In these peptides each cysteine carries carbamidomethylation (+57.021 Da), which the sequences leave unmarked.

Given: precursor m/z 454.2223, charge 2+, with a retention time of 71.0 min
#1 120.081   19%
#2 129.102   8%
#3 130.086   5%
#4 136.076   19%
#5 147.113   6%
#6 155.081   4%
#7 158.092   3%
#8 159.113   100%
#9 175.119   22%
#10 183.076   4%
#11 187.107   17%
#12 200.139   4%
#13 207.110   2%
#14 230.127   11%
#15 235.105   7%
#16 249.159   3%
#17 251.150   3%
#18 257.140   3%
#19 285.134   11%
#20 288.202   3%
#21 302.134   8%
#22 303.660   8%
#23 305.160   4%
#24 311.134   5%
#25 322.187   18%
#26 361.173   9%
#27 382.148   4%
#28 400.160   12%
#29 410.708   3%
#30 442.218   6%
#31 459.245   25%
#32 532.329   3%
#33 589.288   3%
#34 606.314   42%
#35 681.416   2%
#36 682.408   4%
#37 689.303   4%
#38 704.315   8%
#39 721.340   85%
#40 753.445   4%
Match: SVDFHFR, 99%
Modifications: none
Precursor error: -5.2 ppm
Matched intensity: 79%
Bond coverage: 6 of 6
Protein: Targeting protein for Xklp2 (TPX2, Q9ULW0)
Species: Homo sapiens
Order taken from the database: none
Marked peaks: 159.113 a2, 721.340 y5, 606.314 y4, 459.245 y3, 175.119 y1, 120.081 immonium F, 322.187 y2, 187.107 b2, 400.160 int(DFH), 285.134 int(FH), 361.173 y5^2, 302.134 b3, 704.315 y5-NH3, 303.660 y4^2, 442.218 y3-NH3, 305.160 y2-NH3, 589.288 y4-NH3, 257.140 int(FH-CO), 410.708 y6^2, 158.092 y1-NH3

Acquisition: Sample source (organism): Homo sapiens. Experimental condition: run type: fraction series; strain: HEK293; material: cells; dose: 250 µg peptide; fraction: 06. Cleavage enzyme: trypsin. Fragmented by HCD.